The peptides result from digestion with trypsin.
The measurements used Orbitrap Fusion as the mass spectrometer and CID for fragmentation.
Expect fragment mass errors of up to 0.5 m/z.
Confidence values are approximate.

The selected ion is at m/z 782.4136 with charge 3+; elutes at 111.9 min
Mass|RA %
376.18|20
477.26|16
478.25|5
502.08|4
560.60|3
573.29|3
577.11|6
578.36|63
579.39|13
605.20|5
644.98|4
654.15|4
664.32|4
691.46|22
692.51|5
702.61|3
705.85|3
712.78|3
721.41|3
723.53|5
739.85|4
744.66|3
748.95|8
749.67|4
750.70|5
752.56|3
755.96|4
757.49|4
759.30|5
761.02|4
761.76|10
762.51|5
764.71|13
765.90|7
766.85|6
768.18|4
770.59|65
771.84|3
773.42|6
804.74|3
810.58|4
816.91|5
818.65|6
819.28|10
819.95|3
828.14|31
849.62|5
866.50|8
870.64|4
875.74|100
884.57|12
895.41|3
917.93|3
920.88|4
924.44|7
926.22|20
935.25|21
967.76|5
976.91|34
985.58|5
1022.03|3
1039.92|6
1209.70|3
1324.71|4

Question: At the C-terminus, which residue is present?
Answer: It is lysine (K).

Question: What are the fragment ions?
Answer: y3 578.36, b16-H2O(2+) or b16-NH3(2+) 976.91, b13(2+) 828.14, y4 or b10(2+) 691.46, b15(2+) 935.25, b15-H2O(2+) or b15-NH3(2+) 926.22, y1 376.18, y2 477.26, y3 M+1 579.39, b14(2+) 884.57, b13-NH3(2+) or b13-H2O(2+) 819.28, b11(2+) 748.95, b6 924.44, y2 M+1 478.25, b4 664.32, b9 1324.71, b8 1209.70

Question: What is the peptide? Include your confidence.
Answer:
1. [TMT6plex]-EAFSLFDK[Acetyl]DGDGTITTK[TMT6plex] | 99%